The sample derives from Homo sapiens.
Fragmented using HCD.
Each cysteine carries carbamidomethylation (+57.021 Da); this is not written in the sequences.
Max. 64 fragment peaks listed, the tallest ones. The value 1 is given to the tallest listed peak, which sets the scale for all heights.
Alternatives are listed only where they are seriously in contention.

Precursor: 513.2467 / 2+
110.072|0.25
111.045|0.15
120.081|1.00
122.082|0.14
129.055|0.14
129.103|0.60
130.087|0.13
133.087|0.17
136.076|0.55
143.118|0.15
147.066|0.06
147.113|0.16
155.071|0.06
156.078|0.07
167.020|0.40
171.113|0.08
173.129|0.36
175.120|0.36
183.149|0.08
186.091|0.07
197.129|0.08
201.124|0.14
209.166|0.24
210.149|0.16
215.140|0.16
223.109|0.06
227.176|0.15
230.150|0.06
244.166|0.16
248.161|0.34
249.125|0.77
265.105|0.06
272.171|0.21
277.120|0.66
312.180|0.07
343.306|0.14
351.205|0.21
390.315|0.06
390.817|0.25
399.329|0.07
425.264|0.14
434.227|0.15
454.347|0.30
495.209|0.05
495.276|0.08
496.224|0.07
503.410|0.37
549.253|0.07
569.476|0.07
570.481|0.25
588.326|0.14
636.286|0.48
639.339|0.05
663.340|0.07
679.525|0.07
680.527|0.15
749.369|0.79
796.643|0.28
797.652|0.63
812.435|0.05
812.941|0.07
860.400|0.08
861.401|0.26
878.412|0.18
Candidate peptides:
- FEISDADTK (near certain)
PTMs: none; Formula: C44H68N10O18; Intensity explained: 40%; Bond coverage: 7 of 8; Species: Homo sapiens
Matched peaks:
120.081	F immonium
129.103	y1-H2O
130.087	y1-NH3
147.113	y1
230.150	y2-H2O
248.161	y2
249.125	a2
277.120	b2
434.227	y4
549.253	y5
636.286	y6
749.369	y7
860.400	y8-H2O
878.412	y8